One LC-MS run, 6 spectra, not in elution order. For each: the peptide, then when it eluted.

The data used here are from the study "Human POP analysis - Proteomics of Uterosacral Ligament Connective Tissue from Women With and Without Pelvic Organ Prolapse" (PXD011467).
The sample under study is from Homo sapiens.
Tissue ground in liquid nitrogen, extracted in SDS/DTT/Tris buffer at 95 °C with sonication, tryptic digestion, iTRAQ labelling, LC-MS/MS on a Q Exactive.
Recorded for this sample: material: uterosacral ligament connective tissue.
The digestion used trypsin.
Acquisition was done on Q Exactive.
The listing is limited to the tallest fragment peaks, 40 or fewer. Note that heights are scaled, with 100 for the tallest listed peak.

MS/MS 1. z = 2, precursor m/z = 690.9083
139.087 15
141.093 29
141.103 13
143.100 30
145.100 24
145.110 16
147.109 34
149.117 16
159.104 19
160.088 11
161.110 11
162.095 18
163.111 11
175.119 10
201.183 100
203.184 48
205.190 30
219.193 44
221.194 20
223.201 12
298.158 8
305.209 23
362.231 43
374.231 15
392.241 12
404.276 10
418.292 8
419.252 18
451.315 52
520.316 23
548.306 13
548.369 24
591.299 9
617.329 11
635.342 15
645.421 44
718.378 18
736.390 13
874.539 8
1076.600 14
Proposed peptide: [iTRAQ8plex]-GWSTPPK[iTRAQ8plex] - very high, 99%
Peak annotations: 451.315 y1 +K[iTRAQ8plex]; 548.369 y2 +P; 645.421 y3 +P; 362.231 b1 +[iTRAQ8plex]-G; 548.306 b2 +W; 635.342 b3 +S; 736.390 b4 +T; 617.329 b3-H2O; 718.378 b4-H2O; 520.316 a2; 305.209 cleaved tag
RT (min): 27.2

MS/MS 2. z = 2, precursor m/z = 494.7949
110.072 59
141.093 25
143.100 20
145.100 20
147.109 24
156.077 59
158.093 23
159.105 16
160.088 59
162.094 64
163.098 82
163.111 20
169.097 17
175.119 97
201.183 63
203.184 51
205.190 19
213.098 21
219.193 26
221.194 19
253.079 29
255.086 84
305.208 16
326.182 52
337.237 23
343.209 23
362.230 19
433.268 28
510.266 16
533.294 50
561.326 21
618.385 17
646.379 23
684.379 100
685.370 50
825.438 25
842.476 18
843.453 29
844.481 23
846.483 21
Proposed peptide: [iTRAQ8plex]-GGNLPAR - high, 90%
Peak annotations: 175.119 y1 +R; 343.209 y3 +PA; 362.230 b1 +[iTRAQ8plex]-G; 533.294 b3 +GN; 646.379 b4 +L; 158.093 y1-NH3; 326.182 y3-NH3; 618.385 a4
RT (min): 13.2

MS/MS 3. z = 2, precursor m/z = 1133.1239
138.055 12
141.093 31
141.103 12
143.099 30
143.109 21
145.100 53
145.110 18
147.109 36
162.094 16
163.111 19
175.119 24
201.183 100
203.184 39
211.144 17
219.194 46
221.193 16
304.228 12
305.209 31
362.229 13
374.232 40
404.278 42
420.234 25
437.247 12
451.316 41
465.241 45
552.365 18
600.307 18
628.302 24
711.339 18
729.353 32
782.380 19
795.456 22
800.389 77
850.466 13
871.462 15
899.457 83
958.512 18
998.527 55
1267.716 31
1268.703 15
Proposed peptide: [iTRAQ8plex]-C[Carbamidomethyl]YTAVVPLVYGGETK[iTRAQ8plex] - very high, 99%
Peak annotations: 451.316 y1 +K[iTRAQ8plex]; 552.365 y2 +T; 795.456 y5 +GGE; 958.512 y6 +Y; 1267.716 y9 +PLV; 465.241 b1 +[iTRAQ8plex]-C[Carbamidomethyl]; 628.302 b2 +Y; 729.353 b3 +T; 800.389 b4 +A; 899.457 b5 +V; 998.527 b6 +V; 711.339 b3-H2O; 782.380 b4-H2O; 437.247 a1; 600.307 a2; 871.462 a5; 211.144 internal-PL; 305.209 cleaved tag
RT (min): 55.0

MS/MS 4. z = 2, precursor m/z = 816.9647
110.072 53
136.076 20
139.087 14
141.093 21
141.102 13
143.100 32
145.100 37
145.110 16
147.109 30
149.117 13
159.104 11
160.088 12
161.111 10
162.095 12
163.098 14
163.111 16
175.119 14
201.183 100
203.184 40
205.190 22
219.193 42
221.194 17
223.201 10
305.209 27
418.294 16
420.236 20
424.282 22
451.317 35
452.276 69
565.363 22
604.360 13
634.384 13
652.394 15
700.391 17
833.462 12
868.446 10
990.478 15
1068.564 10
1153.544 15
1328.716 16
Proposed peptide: [iTRAQ8plex]-FISLGEAC[Carbamidomethyl]K[iTRAQ8plex] - very high, 99%
Peak annotations: 451.317 y1 +K[iTRAQ8plex]; 868.446 y5; 1068.564 y7 +SL; 452.276 b1 +[iTRAQ8plex]-F; 565.363 b2 +I; 652.394 b3 +S; 634.384 b3-H2O; 424.282 a1; 305.209 cleaved tag
RT (min): 47.2

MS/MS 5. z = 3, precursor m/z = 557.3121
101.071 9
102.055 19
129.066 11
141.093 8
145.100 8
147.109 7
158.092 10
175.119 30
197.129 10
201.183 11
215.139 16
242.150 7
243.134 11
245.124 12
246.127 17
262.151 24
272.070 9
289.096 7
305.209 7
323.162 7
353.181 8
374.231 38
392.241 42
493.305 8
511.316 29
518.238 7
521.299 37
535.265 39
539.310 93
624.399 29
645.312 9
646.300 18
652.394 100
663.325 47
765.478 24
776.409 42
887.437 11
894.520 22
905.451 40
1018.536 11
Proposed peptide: [iTRAQ8plex]-SFLIEIQC[Carbamidomethyl]ISR - very high, 99%
Peak annotations: 175.119 y1 +R; 262.151 y2 +S; 535.265 y4 +C[Carbamidomethyl]I; 663.325 y5 +Q; 776.409 y6 +I; 905.451 y7 +E; 1018.536 y8 +I; 392.241 b1 +[iTRAQ8plex]-S; 539.310 b2 +F; 652.394 b3 +L; 765.478 b4 +I; 894.520 b5 +E; 158.092 y1-NH3; 245.124 y2-NH3; 518.238 y4-NH3; 645.312 y5-H2O; 646.300 y5-NH3; 323.162 y5-H2O²⁺; 887.437 y7-H2O; 521.299 b2-H2O; 511.316 a2; 624.399 a3; 215.139 internal-IE-CO; 242.150 internal-IQ; 243.134 internal-IE; 289.096 internal-QC[Carbamidomethyl]; 101.071 Q immonium; 102.055 E immonium
RT (min): 66.7

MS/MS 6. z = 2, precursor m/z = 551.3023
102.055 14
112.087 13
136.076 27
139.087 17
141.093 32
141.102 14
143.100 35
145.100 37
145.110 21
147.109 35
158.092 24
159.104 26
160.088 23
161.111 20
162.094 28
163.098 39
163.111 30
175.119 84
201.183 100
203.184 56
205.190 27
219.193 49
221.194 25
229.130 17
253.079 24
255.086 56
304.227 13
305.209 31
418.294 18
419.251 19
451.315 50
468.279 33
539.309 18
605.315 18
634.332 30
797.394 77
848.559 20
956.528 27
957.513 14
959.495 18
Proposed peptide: [iTRAQ8plex]-YAVSMAR - high, 90%
Peak annotations: 175.119 y1 +R; 634.332 y6; 468.279 b1 +[iTRAQ8plex]-Y; 539.309 b2 +A; 158.092 y1-NH3; 229.130 y2-NH3; 112.087 R-NH3 immonium; 136.076 Y immonium
RT (min): 25.7